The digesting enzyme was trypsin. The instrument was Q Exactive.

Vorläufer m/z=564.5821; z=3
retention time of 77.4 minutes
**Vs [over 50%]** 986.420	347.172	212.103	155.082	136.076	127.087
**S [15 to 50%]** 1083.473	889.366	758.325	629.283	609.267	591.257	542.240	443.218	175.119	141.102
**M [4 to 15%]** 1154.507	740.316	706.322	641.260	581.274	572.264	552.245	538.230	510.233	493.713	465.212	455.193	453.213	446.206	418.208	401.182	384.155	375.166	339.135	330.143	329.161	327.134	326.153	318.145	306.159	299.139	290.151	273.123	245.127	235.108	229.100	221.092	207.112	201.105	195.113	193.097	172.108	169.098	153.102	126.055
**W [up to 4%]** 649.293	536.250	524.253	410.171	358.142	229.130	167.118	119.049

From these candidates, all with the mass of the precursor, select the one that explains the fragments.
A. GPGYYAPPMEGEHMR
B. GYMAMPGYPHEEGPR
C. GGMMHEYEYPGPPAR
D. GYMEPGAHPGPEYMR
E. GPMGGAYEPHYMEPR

A: GPGYYAPPMEGEHMR. In terms of matched b and y ions, the counts are 18 for A, 2 for B, 2 for C, 3 for D and 3 for E.

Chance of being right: 98%
Assignments:
136.076 → immonium Y
127.087 → a2
986.420 → y8
155.082 → b2
212.103 → b3
347.172 → a4
1083.473 → y9
758.325 → y6
542.240 → y9²⁺
629.283 → y5
141.102 → AP-CO internal
889.366 → y7
609.267 → b6
175.119 → y1
443.218 → y3
591.257 → b6-H2O
384.155 → GYY internal
169.098 → AP internal
193.097 → GY-CO internal
207.112 → YA-CO internal
375.166 → b4
493.713 → y8²⁺
299.139 → YY-CO internal
201.105 → PM-CO internal
235.108 → YA internal
581.274 → a6
455.193 → GYYA internal
510.233 → a5
552.245 → PGYYA internal
221.092 → GY internal
318.145 → PGY internal
229.100 → PM internal
306.159 → y2
706.322 → b7
327.134 → YY internal
740.316 → y6-H2O
1154.507 → y10
195.113 → PP internal
326.153 → PPM internal
572.264 → y4
538.230 → b5
641.260 → PPMEGE internal
358.142 → PME internal
167.118 → PP-CO internal